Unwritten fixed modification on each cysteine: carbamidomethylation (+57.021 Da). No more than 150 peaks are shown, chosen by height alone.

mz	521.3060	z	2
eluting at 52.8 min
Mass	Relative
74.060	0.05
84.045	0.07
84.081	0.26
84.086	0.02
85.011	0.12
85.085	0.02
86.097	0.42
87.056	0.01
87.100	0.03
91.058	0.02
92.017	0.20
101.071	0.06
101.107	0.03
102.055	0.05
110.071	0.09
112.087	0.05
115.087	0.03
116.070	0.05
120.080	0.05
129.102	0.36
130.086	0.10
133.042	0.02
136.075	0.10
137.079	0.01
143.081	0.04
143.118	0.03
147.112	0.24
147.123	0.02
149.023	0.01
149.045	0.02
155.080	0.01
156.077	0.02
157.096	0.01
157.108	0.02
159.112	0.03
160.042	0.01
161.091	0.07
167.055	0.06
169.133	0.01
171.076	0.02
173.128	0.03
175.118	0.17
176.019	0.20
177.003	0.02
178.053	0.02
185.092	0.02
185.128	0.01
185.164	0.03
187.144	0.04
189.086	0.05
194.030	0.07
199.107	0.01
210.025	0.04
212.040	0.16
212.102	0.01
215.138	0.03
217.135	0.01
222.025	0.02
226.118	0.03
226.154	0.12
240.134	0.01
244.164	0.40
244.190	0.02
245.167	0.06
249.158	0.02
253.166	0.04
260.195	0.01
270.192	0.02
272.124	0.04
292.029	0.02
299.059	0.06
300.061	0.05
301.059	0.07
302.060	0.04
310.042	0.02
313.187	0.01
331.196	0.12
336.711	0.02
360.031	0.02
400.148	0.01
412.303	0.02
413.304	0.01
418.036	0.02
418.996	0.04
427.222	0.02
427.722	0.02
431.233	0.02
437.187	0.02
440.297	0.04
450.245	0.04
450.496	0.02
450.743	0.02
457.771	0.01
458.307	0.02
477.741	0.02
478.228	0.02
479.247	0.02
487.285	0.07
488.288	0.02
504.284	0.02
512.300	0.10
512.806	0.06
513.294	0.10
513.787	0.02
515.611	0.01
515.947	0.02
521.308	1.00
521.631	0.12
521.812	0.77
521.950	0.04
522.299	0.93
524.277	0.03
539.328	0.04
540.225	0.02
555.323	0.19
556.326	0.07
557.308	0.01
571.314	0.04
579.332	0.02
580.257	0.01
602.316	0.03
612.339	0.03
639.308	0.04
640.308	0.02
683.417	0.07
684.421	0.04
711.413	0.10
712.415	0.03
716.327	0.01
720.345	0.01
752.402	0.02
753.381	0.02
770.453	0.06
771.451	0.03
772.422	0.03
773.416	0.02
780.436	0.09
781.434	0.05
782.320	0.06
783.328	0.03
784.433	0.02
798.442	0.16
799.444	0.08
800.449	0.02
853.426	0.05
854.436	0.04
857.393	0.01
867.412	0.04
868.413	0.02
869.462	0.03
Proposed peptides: {"IRGIN(+0.98)GVSPK": "secure"}
Chemical formula: C45H80N14O14
Precursor error: -0.4 ppm
Intensity explained: 53%
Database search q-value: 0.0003
Precursor neutral mass: 1040.597 Da
Stretches of unproven order: I1-R2, G3-I4
Peak assignments:
* 521.308 = precursor++
* 521.812 = precursor++ isotope
* 86.097 = L/I immonium
* 244.164 = y2
* 129.102 = y1-H2O
* 84.081 = K-NH3 immonium
* 147.112 = y1
* 555.323 = b5
* 798.442 = b8
* 226.154 = y2-H2O
* 331.196 = y3
* 130.086 = y1-NH3
* 711.413 = b7
* 512.300 = precursor-H2O++
* 780.436 = b8-H2O
* 799.444 = b8 isotope
* 683.417 = a7
* 487.285 = y5
* 556.326 = b5 isotope
* 245.167 = y2 isotope
* 512.806 = precursor-H2O++ isotope
* 770.453 = a8
* 112.087 = R-NH3 immonium
* 781.434 = b8-H2O isotope
* 440.297 = b4
* 253.166 = b2-NH3
* 272.124 = internal N(+0.98)GV
* 684.421 = a7 isotope
* 87.100 = L/I immonium isotope
* 101.107 = K immonium
* 771.451 = a8 isotope
* 612.339 = b6
* 712.415 = b7 isotope
* 602.316 = y6
* 772.422 = y8
* 270.192 = b2
* 800.449 = b8 2nd isotope
* 412.303 = a4
* 85.085 = K-NH3 immonium isotope
* 488.288 = y5 isotope
* 313.187 = y3-H2O

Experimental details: Species listed for the study: Homo sapiens and Mus musculus. The protease here was trypsin. Spectra from Q Exactive.